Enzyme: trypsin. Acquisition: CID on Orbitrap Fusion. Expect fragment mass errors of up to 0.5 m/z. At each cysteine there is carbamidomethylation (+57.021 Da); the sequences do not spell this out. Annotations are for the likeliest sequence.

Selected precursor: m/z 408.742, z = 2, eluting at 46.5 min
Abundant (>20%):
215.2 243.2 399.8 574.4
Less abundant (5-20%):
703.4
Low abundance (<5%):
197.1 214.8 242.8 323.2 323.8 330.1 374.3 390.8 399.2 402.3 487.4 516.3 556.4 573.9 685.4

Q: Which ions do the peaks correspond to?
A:
y3+ +NLK: 374.3
y4+ +L: 487.4
y5+ +S: 574.4
y6+ +E: 703.4
b2+ +IE: 243.2
y6-H2O+: 685.4
a2+: 215.2
p-H2O++: 399.8

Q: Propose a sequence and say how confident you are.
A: IESLNLK [99%]

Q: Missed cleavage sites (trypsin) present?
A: Count: 0.